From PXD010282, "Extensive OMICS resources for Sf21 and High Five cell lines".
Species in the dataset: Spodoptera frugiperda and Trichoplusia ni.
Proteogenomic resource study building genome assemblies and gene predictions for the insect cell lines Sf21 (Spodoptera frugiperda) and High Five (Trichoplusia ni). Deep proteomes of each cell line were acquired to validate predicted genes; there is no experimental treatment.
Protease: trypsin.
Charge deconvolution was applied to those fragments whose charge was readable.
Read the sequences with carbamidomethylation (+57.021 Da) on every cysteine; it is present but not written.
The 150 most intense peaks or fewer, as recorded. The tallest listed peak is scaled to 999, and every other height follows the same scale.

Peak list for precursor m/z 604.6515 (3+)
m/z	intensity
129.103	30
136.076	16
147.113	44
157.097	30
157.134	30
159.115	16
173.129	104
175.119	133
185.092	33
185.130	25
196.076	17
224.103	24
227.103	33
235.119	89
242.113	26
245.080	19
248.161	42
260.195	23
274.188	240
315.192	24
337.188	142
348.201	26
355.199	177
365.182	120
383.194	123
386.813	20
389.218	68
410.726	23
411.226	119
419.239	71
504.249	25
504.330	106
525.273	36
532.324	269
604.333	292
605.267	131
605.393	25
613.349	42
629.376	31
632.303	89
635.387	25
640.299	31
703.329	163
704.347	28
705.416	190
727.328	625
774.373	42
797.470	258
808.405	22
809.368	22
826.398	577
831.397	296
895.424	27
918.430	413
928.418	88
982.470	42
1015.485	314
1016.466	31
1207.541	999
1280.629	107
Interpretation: LAPHLPPAPSGAAQDDVR
Posterior probability: 0.99
Chemical formula: C79H126N24O25
Theoretical neutral mass: 1810.9326 Da
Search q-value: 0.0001
Source protein: Proteasomal ubiquitin receptor ADRM1 homolog (LOC113501753, A0A7E5WDM3)
Protein's organism: Trichoplusia ni
Order not shown by the fragments: L1-A2, P3-H4, P7-A8
Peak annotations: a2 at 157.134; y1 at 175.119; b2 at 185.130; PSG-18 internal at 224.103; PSG internal at 242.113; y2 at 274.188; b6^2 at 315.192; y3 at 389.218; b4 at 419.239; y4 at 504.249; a5 at 504.330; b5 at 532.324; PHLPPA internal at 613.349; b6 at 629.376; y5 at 632.303; y6 at 703.329; y7 at 774.373; b8 at 797.470; y8 at 831.397; y9 at 918.430; y10 at 1015.485; y13 at 1280.629